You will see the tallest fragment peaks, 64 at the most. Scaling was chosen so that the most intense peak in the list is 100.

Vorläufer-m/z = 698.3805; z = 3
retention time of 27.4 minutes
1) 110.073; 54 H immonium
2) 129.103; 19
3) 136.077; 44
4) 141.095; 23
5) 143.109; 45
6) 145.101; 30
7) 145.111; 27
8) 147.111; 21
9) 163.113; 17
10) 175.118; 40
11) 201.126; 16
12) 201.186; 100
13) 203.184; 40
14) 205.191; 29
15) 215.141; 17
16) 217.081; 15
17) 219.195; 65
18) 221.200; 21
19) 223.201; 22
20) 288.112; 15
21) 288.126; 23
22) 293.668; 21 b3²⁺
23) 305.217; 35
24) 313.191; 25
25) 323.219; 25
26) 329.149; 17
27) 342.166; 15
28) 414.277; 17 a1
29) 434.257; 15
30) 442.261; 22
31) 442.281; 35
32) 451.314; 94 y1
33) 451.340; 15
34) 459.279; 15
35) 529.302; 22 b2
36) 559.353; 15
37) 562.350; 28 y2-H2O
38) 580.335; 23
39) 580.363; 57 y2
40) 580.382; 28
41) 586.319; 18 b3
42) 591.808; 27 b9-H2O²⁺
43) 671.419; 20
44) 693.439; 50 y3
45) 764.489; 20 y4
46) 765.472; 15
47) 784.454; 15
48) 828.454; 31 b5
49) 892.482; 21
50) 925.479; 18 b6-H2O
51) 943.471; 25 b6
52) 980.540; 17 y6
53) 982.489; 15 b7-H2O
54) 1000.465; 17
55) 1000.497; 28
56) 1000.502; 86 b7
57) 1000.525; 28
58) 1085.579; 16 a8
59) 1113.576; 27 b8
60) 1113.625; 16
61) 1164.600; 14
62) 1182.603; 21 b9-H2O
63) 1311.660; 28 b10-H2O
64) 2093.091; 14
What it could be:
1) (+304.21)-HSGLEDGLSEALEK(+304.21) [very high]
PTMs: an iTRAQ 8-plex tag on the N-terminus and an iTRAQ 8-plex tag on K14 | Calculated monoisotopic mass: 2092.1262 Da | Precursor mass error: -3.1 ppm | Intensity explained: 39% | Species: Felis catus | Residues whose order the peaks leave open: H1-S2, L4-E5, S9-E10

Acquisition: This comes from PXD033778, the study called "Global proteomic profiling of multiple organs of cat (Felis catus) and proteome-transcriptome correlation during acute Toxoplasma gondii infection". The sample analysed here came from Felis catus. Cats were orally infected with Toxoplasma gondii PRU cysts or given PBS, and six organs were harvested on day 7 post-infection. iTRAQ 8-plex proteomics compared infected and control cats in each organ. Peptides were produced with trypsin as the protease. For these measurements the instrument was TripleTOF 5600.